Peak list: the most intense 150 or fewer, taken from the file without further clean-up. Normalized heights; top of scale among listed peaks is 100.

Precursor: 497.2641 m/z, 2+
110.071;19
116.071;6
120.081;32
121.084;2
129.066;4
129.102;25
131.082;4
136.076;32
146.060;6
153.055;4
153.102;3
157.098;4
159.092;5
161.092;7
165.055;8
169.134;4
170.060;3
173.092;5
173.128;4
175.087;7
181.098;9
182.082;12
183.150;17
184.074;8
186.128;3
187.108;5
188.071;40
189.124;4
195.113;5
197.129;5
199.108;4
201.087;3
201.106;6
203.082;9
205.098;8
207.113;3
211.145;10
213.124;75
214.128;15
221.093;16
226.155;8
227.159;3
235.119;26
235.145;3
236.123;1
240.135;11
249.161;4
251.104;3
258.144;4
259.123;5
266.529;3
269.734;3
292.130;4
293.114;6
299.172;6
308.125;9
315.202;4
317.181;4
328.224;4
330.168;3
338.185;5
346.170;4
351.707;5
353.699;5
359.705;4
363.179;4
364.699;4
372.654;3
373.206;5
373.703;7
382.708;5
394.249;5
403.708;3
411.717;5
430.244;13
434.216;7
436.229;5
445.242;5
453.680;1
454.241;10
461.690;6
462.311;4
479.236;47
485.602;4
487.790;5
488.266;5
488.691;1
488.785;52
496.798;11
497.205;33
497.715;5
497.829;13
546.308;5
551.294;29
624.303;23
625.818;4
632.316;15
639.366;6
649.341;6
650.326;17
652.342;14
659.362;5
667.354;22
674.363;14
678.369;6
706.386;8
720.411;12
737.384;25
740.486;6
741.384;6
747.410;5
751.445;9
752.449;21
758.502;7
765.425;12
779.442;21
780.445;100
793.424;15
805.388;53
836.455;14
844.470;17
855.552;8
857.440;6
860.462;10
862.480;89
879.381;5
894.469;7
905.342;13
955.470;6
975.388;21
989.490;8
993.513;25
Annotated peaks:
189.124	y2 +AV
317.181	y3 +Q
454.241	y4 +H
551.294	y5 +P
652.342	y6 +T
765.425	y7 +L
862.480	y8 +P
299.172	y3-H2O
436.229	y4-H2O
747.410	y7-H2O
844.470	y8-H2O
330.168	b6-H2O++
201.106	a2
993.513	precursor
110.071	immonium H
Best hit: MPLTPHQAV (very strong)
Modified residues: none | Matched intensity: 16% | Bonds covered: 7 of 8 | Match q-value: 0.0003 | From protein: Zinc finger protein 250 (ZNF250, P15622) | Precursor neutral mass: 992.514 Da | Order taken from the database: A8-V9

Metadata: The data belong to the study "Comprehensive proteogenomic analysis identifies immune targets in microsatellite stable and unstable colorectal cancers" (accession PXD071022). Sample organism: Homo sapiens. Sample conditions: material: primary tumor tissue (colon); clinical group: colorectal adenocarcinoma; extract: HLA class I peptides (W6/32 immunoprecipitation). Measurement was carried out with no protease digestion. The data come from Orbitrap Ascend.